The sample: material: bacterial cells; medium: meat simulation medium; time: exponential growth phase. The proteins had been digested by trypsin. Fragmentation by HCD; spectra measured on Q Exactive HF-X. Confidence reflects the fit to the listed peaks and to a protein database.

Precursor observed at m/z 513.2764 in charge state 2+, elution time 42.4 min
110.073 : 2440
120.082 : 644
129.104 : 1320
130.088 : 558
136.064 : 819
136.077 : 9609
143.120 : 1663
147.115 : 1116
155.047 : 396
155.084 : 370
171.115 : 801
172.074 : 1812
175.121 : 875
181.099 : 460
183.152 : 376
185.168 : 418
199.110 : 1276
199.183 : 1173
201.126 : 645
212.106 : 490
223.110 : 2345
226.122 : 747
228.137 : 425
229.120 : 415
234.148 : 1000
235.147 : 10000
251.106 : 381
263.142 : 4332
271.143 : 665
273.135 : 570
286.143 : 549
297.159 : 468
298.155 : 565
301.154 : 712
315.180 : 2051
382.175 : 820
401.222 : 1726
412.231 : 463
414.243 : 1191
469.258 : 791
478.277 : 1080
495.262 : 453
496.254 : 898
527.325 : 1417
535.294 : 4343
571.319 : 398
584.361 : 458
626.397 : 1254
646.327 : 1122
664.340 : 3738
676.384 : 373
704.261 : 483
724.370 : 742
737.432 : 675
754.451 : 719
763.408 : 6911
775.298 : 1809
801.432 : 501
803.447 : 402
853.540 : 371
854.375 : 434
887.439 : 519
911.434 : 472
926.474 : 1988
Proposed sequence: VYVEGPFSK
Reliability: 99%
Alternatives: none close
PTMs: none | Molecular formula: C49H72N10O14 | Precursor mass error: +14.9 ppm | Matched intensity: 55% | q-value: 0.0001 | Residues the ladder does not order: G5-F7
Peak assignments: 147.115 is y1, 234.148 is y2, 535.294 is y5, 664.340 is y6, 763.408 is y7, 926.474 is y8, 263.142 is b2, 129.104 is y1-H2O, 130.088 is y1-NH3, 646.327 is y6-H2O, 235.147 is a2, 155.084 is GP internal, 201.126 is VE-CO internal, 229.120 is VE internal, 286.143 is VEG internal, 120.082 is imm. F, 136.077 is imm. Y